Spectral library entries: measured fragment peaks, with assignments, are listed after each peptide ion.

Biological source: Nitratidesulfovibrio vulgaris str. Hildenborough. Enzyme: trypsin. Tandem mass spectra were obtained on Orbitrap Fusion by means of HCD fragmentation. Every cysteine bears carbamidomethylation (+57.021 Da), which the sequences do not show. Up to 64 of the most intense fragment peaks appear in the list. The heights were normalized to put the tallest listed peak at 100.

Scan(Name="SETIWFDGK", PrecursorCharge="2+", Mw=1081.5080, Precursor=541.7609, peaks={
    147.877: 100,
    652.312: (73, "y(5)+"),
    189.088: (48, "a(2)+"),
    217.083: (47, "b(2)+"),
    714.418: 46,
    866.444: (44, "y(7)+"),
    244.166: 44,
    147.867: 43,
    147.882: 42,
    173.479: 41,
    147.887: 40,
    129.103: (35, "y(1)-H2O+"),
    300.120: (33, "b(3)-H2O+"),
    699.417: 33,
    120.081: (32, "immonium F"),
    147.871: 30,
    256.166: 28,
    466.232: (18, "y(4)+"),
    199.181: 17,
    827.502: 16,
    204.135: (15, "y(2)+"),
    319.162: (15, "y(3)+"),
    661.362: 14,
    187.145: 14,
    646.337: 13,
    271.142: 11,
    147.892: 11,
    171.077: 11,
    822.395: 11,
    329.151: 10,
    236.553: 10,
    643.344: 10,
    821.402: 10,
    177.692: 10,
    105.100: 10,
    136.077: 10,
    765.401: (10, "y(6)+"),
    130.465: 10,
    233.166: 10,
    156.179: 9,
    857.439: 9,
    169.134: 9,
    190.078: 9,
    156.170: 9,
    362.603: 9,
    530.849: 9,
    190.105: 9,
    138.342: 9,
    219.314: 9,
    130.437: 9,
    142.685: 8,
    166.411: 8,
    190.160: 8,
    213.161: 8,
    123.401: 8,
    156.162: 8,
    123.319: 8,
    327.205: 8,
    123.396: 8,
    354.520: 8,
    382.755: 8,
    155.962: 8,
    307.382: 8,
    177.437: 7
})
How sure: 0.99

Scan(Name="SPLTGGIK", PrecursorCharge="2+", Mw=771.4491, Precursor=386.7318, peaks={
    588.374: (100, "y(6)+"),
    475.289: (98, "y(5)+"),
    157.098: (76, "a(2)+"),
    343.217: (46, "y(7)++"),
    183.150: (46, "int. PL-CO"),
    147.113: (40, "y(1)+"),
    374.241: (36, "y(4)+"),
    185.093: (30, "b(2)+"),
    304.163: 29,
    129.103: (29, "y(1)-H2O+"),
    301.188: 28,
    130.087: (25, "y(1)-NH3+"),
    329.183: (25, "int. LTGG"),
    216.099: (20, "int. TGG"),
    685.427: (16, "y(7)+"),
    211.145: (15, "int. PL"),
    317.219: (14, "y(3)+"),
    173.480: 12,
    414.273: 11,
    570.363: (11, "y(6)-H2O+"),
    334.212: (10, "y(7)-H2O++"),
    215.140: (10, "int. LT"),
    260.198: (10, "y(2)+"),
    187.145: (10, "int. LT-CO"),
    419.190: 9,
    175.120: 9,
    280.167: (8, "b(3)-H2O+"),
    426.236: (8, "int. PLTGG"),
    511.327: 8,
    187.109: 7,
    731.408: 7,
    559.347: 6,
    547.286: 6,
    143.119: 6,
    311.173: 6,
    284.162: 5,
    185.166: 5,
    431.263: 4,
    408.227: 4,
    442.267: 4,
    457.278: (4, "y(5)-H2O+"),
    198.088: (4, "int. TGG-H2O"),
    120.081: 4,
    424.259: 4,
    598.359: 4,
    157.134: 3,
    312.193: (3, "int. PLT"),
    139.087: 3,
    485.274: (2, "a(6)+"),
    188.104: 2,
    159.077: (2, "int. TG"),
    513.268: (2, "b(6)+"),
    660.372: 2,
    228.136: (2, "int. GGI"),
    301.218: 2,
    169.098: 2,
    283.177: 2,
    366.207: 2,
    398.243: 2,
    171.077: 2,
    441.379: 2,
    553.337: 2,
    374.214: 1,
    580.353: 1
})
How sure: 0.99

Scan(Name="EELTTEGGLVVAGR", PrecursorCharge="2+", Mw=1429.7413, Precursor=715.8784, peaks={
    728.445: (100, "y(8)+"),
    173.480: 81,
    857.487: (72, "y(9)+"),
    1059.585: (69, "y(11)+"),
    958.537: (67, "y(10)+"),
    259.094: (59, "b(2)+"),
    402.248: (27, "y(4)+"),
    671.425: (26, "y(7)+"),
    303.179: (26, "y(3)+"),
    1172.666: (23, "y(12)+"),
    501.318: (22, "y(5)+"),
    231.098: (22, "a(2)+"),
    455.216: (18, "b(4)-H2O+"),
    241.083: (15, "b(2)-H2O+"),
    372.178: (8, "b(3)+"),
    342.203: 8,
    538.258: 7,
    215.141: (7, "int. LT"),
    456.292: 7,
    138.310: 6,
    166.566: 6,
    437.202: 6,
    130.541: 6,
    185.093: 5,
    502.328: 5,
    177.677: 5,
    138.331: 5,
    1023.566: 5,
    146.840: 5,
    354.166: (5, "b(3)-H2O+"),
    946.546: 5,
    130.522: 5,
    232.142: (5, "y(2)+"),
    455.292: 5,
    213.088: 5,
    442.972: 5,
    219.657: 5,
    255.795: 5,
    178.054: 5,
    362.982: 5,
    256.114: 4,
    302.580: 4,
    326.171: 4,
    190.402: 4,
    166.557: 4,
    110.811: 4,
    569.375: 4,
    116.905: 4,
    156.315: 4,
    123.554: 4,
    110.727: 4,
    558.619: 4,
    255.927: 4,
    166.299: 4,
    255.974: 4,
    197.130: (4, "int. LT-H2O"),
    116.977: 4,
    177.639: 4,
    156.397: 4,
    177.850: 4,
    190.330: 4,
    100.023: 4,
    100.051: 3,
    100.006: 3
})
How sure: 0.99